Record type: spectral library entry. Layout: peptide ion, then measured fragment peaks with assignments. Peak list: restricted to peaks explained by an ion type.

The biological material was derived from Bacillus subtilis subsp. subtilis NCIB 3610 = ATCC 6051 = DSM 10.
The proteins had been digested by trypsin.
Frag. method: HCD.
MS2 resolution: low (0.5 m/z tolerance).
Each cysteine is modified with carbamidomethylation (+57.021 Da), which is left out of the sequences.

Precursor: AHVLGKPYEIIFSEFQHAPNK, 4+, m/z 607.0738
209.1 69 b_2
215.2 27 y_4^2
243.1 38 y_2-H2O
261.2 92 y_2
308.2 19 b_3
358.2 83 y_3
359.2 19 y_3 13C
429.3 52 y_4
566.3 36 y_5
589.3 15 b_6-NH3
659.6 76 y_11^2
716.2 45 y_12^2
771.4 100 y_13-H2O^2
780.7 77 y_13^2
841.4 23 y_7
862.4 57 y_14^2
1057.4 34 y_9
ID confidence: 0.99

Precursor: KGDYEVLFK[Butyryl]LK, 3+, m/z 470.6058
260.2 15 y_2
297.1 8 b_5^2
301.1 11 b_3
303.3 21 y_4^2
359.9 35 y_5^2
409.2 8 y_6^2
440.3 22 y_3-H2O
458.2 20 y_3
464.2 31 b_4
575.1 9 b_5-H2O
576.1 30 b_9^2
587.3 36 y_4-H2O
593.1 70 b_5
594.1 16 b_5 13C
605.3 100 y_4
606.3 22 y_4 13C
641.6 21 y_10^2
692.2 63 b_6
693.2 17 b_6 13C
718.4 59 y_5
719.3 20 y_5 13C
805.4 7 b_7
817.4 13 y_6
ID confidence: 0.90

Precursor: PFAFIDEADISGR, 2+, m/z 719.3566
217.2 100 a_2
245.2 84 b_2
316.1 86 b_3
319.2 24 y_3
432.2 39 y_4
435.2 42 a_4
463.1 39 b_4
547.2 32 y_5
618.2 24 y_6
710.4 16 p-H2O^2
747.2 36 y_7
748.3 16 y_7 13C
862.3 69 y_8
863.4 15 y_8 13C
975.4 58 y_9
1122.6 52 y_10
1123.6 22 y_10 13C
1193.5 66 y_11
1194.5 29 y_11 13C
ID confidence: 0.99